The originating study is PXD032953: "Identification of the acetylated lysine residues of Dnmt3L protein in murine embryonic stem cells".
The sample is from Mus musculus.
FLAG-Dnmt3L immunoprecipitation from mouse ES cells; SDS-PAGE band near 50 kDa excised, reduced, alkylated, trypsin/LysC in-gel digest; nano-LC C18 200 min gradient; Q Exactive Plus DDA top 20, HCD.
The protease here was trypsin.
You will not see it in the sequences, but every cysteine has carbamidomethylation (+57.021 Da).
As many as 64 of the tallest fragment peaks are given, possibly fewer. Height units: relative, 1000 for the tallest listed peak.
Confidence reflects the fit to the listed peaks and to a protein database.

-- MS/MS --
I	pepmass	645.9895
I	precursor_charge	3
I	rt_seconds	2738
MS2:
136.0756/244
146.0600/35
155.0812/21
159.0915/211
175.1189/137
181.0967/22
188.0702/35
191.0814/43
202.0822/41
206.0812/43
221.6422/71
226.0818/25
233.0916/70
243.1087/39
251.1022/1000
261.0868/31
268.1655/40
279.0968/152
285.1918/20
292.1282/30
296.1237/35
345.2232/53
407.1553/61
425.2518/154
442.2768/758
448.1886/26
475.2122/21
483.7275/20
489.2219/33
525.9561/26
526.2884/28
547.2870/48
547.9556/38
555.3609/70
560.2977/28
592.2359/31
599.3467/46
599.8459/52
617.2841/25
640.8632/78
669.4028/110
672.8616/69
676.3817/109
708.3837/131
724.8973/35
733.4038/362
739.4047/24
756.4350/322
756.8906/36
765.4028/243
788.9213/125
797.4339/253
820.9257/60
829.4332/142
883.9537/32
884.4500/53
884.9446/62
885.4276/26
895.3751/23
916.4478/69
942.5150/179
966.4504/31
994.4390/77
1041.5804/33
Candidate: unidentified